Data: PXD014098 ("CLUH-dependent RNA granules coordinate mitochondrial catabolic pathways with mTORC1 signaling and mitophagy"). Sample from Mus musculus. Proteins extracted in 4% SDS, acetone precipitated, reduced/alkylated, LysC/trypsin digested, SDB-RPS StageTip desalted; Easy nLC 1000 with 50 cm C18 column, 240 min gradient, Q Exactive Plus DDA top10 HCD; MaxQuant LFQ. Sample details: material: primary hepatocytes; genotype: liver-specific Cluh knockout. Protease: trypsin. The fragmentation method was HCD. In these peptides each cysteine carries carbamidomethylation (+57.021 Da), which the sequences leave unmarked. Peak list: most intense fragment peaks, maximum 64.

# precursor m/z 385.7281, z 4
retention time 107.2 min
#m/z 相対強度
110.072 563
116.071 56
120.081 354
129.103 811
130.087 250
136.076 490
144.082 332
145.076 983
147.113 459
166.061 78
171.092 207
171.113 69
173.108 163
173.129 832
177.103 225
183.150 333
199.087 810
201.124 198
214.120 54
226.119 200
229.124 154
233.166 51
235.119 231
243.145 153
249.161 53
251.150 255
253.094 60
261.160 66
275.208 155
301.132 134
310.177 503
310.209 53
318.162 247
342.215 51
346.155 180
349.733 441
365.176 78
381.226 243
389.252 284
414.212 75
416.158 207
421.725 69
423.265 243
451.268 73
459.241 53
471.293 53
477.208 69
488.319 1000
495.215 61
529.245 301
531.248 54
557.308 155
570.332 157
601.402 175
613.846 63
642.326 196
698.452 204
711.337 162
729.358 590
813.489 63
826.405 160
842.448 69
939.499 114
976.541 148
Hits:
1. LSLLHYDPIVNKK	almost certain, 99%
Elemental formula: C72H118N18O19
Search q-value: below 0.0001
Peaks accounted for:
  488.319 y4+
  173.129 a2+
  129.103 y1-H2O+
  110.072 immonium H
  136.076 immonium Y
  147.113 y1+
  349.733 y6++
  529.245 LHYD internal
  389.252 y3+
  130.087 y1-NH3+
  381.226 precursor-H2O++++
  416.158 HYD internal
  698.452 y6+
  201.124 b2+
  601.402 y5+
  557.308 y9++
  275.208 y2+
  976.541 y8+
  939.499 b8+
  414.212 LHY internal
  451.268 SLLH internal
  842.448 b7+
  421.725 b7++
  813.489 y7+
  613.846 y10++
  471.293 y4-NH3+
  342.215 VNK internal